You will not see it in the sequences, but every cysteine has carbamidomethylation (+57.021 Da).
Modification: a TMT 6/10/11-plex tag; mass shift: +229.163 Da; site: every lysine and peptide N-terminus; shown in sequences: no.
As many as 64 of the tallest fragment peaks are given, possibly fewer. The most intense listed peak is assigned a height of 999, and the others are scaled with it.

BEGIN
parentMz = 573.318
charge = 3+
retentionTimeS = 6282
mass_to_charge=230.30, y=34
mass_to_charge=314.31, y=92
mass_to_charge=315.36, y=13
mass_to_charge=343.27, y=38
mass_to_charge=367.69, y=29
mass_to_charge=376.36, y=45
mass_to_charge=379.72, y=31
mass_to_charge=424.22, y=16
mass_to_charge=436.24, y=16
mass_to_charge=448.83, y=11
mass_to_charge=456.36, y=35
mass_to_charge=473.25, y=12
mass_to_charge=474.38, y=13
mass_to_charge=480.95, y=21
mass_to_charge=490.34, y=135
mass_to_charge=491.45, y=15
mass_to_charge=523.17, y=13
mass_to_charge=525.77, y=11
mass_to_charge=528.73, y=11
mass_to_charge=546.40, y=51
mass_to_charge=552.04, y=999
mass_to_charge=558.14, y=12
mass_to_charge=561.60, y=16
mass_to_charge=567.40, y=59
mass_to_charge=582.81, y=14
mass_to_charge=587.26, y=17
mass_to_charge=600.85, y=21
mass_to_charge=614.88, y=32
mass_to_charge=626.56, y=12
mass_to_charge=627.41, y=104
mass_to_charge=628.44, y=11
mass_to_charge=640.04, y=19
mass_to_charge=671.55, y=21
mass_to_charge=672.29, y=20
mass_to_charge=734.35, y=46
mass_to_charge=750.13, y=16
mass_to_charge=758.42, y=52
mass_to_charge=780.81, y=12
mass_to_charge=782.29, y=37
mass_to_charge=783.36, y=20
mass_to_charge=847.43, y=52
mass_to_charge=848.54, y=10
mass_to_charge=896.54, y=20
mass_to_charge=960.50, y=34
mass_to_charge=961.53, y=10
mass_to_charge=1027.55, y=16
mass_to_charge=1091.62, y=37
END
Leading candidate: DLEM[Oxidation]LLMHNK, 99%
Modified residues: oxidation on M4; Calculated mass: 1716.9308 Da; Share of listed intensity explained: 36%; Cleavages seen: 6 of 9; From protein: Ribosomal protein L32 (PAPYR_203, A0ABQ8UV44); Protein positions: 76-85; Taxon: Paratrimastix pyriformis; Observed mass: 1716.932 Da; Residues the ladder does not order: D1-M4
Assigned peaks: 314.31 (y3^2), 376.36 (y1), 379.72 (y4^2), 480.95 (b6^2), 490.34 (y2), 491.45 (y2 isotope), 546.40 (b7^2), 567.40 (parent-H2O^3), 614.88 (b8^2), 627.41 (y3), 628.44 (y3 isotope), 734.35 (b4), 758.42 (y4), 847.43 (b5), 848.54 (b5 isotope), 960.50 (b6), 961.53 (b6 isotope), 1091.62 (b7)

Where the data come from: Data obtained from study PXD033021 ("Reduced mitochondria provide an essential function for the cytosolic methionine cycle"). The analysed material came from Paratrimastix pyriformis. Conditions of this sample: material: cells; tmt channels: differential centrifugation subcellular fractions (LOPIT). Digestion was done with trypsin. MS instrument: Orbitrap Fusion | fragmentation: CID. Fragment masses are of low resolution, good to about 0.5 m/z.